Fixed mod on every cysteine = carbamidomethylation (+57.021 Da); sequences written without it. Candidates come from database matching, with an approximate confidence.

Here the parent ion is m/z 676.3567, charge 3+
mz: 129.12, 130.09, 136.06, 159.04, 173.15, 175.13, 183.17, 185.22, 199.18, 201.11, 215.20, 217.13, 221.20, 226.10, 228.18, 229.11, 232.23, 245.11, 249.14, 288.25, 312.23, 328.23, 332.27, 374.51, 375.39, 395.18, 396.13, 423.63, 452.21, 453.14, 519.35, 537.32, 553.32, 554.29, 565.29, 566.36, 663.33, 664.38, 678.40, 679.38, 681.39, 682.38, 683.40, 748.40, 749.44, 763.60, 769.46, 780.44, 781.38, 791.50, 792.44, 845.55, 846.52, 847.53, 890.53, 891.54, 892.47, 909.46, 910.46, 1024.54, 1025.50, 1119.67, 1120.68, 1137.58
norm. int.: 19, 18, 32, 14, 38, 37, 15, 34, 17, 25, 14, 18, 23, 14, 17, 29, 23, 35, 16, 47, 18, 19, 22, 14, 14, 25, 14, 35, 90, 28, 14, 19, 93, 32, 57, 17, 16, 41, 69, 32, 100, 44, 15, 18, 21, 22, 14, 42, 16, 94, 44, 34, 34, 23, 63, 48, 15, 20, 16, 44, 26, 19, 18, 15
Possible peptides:
1. ADAHGILLVLDEVQTGYGR (near certain)
Monoisotopic mass: 2026.0484 Da | Explained intensity: 54% | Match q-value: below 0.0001 | From protein: (S)-3-amino-2-methylpropionate transaminase (MSMEI_2427, I7FBL3) | Taxon: Mycolicibacterium smegmatis | Precursor neutral mass: 2026.048 Da | Order not shown by the fragments: A1-I6, T15-Y17
Explained peaks:
Y immonium 136.06
a2 159.04
y1 175.13
y2 232.23
b4 or y3 395.18
b5 or y4 452.21
a6 537.32
y5 553.32
y5 iso1 554.29
b6 565.29
b6 iso1 566.36
y6-H2O 663.33
b7 678.40
b7 iso1 679.38
y6 681.39
y6 iso1 682.38
y7 780.44
y7 iso1 781.38
b8 791.50
b8 iso1 792.44
b9 890.53
y8 909.46
y9 1024.54
y9 iso1 1025.50
y10 1137.58

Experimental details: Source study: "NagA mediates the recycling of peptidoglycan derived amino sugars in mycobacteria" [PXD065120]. The sample was taken from Mycolicibacterium smegmatis. Experimental condition: material: whole cells; medium: Middlebrook 7H9; time: mid-exponential phase (OD600 0.8); genotype: wild type. Proteolytic enzyme: trypsin. For these measurements the instrument was Orbitrap Fusion. Low-resolution MS/MS; allow 0.5 m/z on fragment masses.